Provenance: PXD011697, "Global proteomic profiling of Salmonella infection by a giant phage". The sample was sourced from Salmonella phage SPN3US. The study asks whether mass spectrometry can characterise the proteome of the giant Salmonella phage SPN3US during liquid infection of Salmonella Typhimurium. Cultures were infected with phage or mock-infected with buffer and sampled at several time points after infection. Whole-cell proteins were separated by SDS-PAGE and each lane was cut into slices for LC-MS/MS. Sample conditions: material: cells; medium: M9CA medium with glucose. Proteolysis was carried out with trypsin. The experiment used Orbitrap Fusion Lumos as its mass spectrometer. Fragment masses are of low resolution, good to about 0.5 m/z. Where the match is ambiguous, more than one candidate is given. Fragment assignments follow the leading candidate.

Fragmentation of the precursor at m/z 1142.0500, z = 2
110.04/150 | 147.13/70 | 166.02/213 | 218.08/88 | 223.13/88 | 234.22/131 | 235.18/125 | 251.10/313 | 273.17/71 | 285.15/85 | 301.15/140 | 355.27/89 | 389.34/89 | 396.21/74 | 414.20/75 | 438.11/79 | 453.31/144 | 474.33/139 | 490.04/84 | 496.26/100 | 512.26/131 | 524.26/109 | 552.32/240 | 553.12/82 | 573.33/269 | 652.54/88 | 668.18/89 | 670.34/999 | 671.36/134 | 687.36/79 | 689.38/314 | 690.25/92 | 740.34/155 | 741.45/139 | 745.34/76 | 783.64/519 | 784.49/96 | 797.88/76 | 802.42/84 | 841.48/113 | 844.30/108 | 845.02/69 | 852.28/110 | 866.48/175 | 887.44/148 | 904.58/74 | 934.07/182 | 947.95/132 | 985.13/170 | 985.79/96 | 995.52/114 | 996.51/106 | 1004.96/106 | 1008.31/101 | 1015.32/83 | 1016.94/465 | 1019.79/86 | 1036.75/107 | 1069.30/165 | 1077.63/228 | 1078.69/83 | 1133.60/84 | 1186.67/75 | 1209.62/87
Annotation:
147.13 y1 +K
218.08 y2 +A
573.33 y5 +PEE
670.34 y6 +P
783.64 y7 +L
1016.94 y18 2+
251.10 b2 +IH
995.52 b9
904.58 b16 2+
223.13 a2
110.04 H immonium
671.36 y6 isotope
784.49 y7 isotope
Top candidate: IHPGEAM[Oxidation]DKNLYDLPPEEAK
Conf.: 0.90
Not ruled out: none found
Mods: oxidation on M7
Calculated monoisotopic mass: 2282.0889 Da
Precursor error: -1.5 ppm
Share of listed intensity explained: 36%
Backbone bonds with an ion: 8 of 19
Observed mass: 2282.085 Da